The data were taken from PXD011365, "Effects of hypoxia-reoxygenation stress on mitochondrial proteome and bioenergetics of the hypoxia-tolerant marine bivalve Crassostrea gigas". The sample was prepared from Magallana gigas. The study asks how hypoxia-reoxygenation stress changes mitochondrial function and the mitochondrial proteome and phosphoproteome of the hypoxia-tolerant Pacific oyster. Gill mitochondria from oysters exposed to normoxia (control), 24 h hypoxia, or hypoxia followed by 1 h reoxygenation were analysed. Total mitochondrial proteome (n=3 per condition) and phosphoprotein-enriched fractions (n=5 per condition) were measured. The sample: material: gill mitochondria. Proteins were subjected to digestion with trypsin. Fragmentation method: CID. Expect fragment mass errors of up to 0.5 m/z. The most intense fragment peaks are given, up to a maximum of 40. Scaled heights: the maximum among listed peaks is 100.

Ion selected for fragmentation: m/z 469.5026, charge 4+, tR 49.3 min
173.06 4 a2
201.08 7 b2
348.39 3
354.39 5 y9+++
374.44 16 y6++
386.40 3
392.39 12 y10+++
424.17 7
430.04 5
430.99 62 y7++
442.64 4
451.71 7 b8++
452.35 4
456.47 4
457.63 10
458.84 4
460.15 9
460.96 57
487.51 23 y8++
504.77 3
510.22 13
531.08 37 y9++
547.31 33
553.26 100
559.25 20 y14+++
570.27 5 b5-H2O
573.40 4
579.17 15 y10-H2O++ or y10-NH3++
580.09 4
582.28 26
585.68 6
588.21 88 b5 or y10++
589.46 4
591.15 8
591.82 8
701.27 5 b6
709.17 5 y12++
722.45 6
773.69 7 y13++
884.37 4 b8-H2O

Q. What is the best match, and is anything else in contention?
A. LSEEELNSLIAHAHRR (99%)

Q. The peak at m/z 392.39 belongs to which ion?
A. The ion at m/z 392.39 is y10+++, corresponding to the last 10 residues (NSLIAHAHRR), charge 3+.

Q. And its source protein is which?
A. MICOS complex subunit MIC60 (A0A8W8IMY3), residues 337 to 352; it is shared, with other genes numbering 4.

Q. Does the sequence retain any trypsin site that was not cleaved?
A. missed=1; after R15.